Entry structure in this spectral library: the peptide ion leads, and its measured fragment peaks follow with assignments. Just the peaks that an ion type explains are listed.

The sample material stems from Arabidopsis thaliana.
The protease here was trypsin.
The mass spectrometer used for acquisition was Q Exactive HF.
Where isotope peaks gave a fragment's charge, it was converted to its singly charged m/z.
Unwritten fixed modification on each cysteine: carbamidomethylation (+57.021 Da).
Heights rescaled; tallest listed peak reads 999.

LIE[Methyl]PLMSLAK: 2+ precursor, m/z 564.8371
84.081 60 imm K-NH3
86.097 999 imm L/I
129.102 100 y1-H2O
130.086 54 y1-NH3
147.113 170 y1
199.180 922 a2
218.150 96 y2
227.175 599 b2
370.234 85 b3
418.266 94 y4
549.307 85 y5
662.388 96 y6
759.444 906 y7
884.491 674 y8-H2O
902.501 467 y8
How sure: 0.90